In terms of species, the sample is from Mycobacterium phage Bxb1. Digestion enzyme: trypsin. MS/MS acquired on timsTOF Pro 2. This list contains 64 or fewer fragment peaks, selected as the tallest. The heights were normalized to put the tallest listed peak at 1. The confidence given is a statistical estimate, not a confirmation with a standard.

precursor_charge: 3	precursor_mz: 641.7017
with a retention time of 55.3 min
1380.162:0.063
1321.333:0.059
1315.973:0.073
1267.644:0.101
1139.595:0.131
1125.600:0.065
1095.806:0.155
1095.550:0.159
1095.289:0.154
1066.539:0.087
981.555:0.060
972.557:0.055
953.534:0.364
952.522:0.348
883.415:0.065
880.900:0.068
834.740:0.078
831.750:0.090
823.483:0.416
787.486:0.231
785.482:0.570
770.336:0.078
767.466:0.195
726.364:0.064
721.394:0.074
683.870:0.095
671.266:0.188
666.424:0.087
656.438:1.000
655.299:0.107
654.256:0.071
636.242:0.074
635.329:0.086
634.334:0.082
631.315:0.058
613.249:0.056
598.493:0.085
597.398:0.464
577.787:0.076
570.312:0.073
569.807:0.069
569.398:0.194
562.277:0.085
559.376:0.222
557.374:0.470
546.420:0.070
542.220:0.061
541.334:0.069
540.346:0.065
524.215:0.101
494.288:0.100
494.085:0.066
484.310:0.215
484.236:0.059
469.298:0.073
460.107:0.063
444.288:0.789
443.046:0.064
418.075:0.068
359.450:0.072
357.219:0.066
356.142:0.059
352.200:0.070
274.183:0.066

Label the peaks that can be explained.
  656.438 y6
  444.288 y4
  785.482 y7
  557.374 y5
  597.398 b5
  823.483 b7
  953.534 y8-H2O
  952.522 b8
  484.310 b4
  767.466 y7-H2O
  569.398 a5
  671.266 int. PEEWE
  1267.644 b10
  683.870 b11²⁺
  634.334 b10²⁺
  469.298 int. LEIL
  570.312 b9²⁺ 13C
  569.807 b9²⁺
  274.183 y2
  540.346 y5-NH3
  542.220 int. PEEW
  356.142 int. PEE

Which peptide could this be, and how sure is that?
KLEILPEEWEVLGIVR
Confidence: 99%

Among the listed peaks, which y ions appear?
y2, y4, y5, y6 and y7.

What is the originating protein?
Head-to-tail adaptor (15, Q9B0A6), residues 96 to 111.

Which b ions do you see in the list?
b4, b5, b7, b8, b9, b10 and b11.